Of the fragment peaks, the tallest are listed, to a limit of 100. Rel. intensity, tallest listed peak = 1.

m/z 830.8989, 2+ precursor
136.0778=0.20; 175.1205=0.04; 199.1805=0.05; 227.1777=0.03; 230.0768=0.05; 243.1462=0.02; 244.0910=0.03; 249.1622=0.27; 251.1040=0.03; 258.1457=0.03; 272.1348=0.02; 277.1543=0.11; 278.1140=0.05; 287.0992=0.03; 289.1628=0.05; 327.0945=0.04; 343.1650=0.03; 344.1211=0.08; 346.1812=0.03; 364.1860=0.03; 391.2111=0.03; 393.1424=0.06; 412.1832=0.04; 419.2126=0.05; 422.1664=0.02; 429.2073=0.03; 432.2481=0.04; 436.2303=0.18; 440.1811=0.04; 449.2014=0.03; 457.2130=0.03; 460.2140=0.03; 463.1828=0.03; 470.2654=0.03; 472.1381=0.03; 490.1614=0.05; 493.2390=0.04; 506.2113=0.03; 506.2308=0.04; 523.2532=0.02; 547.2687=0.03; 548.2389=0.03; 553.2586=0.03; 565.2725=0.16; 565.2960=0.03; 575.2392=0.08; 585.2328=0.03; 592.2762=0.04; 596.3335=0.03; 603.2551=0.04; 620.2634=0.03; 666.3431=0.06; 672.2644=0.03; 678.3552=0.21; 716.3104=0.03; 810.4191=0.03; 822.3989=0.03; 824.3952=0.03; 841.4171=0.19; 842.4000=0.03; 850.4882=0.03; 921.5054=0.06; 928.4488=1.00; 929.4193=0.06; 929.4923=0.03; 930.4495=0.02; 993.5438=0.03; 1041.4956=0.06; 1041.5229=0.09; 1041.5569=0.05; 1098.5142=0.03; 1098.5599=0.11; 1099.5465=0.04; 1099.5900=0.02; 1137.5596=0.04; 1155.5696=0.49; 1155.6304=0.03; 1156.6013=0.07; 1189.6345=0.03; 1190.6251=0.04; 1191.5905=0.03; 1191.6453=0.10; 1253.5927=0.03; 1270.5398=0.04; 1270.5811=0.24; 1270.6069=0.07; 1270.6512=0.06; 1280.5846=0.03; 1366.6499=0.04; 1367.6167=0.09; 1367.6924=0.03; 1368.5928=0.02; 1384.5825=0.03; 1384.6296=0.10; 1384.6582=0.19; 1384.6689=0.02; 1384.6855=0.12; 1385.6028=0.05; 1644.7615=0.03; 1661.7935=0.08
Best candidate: IYNDGGISYLEFNR
Match confidence: very high
Alternative assignments: none
Formula: C75H109N19O24
Mass error: -3.6 ppm
Share of listed intensity explained: 60%
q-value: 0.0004
Observed mass: 1659.783 Da
Order not shown by the fragments: I1-Y2
Labelled peaks: 175.1205 = y1; 289.1628 = y2; 436.2303 = y3; 565.2725 = y4; 678.3552 = y5; 841.4171 = y6; 928.4488 = y7; 1041.5229 = y8; 1098.5599 = y9; 1155.5696 = y10; 1270.6069 = y11; 1384.6582 = y12; 277.1543 = b2; 506.2308 = b4; 620.2634 = b6; 272.1348 = y2-17; 547.2687 = y4-18; 548.2389 = y4-17; 824.3952 = y6-17; 1137.5596 = y10-18; 1253.5927 = y11-17; 1366.6499 = y12-18; 1367.6167 = y12-17; 249.1622 = a2; 592.2762 = a6; 822.3989 = precursor-17^2; 230.0768 = int. ND; 251.1040 = int. SY; 258.1457 = int. GIS; 278.1140 = int. YN; 287.0992 = int. NDG; 344.1211 = int. NDGG; 364.1860 = int. ISY; 393.1424 = int. YND; 136.0778 = imm. Y

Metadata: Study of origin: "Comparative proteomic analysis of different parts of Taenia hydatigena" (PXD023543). The sample under study is from Taenia hydatigena. Protease for the digest: trypsin. Which instrument? TripleTOF 5600.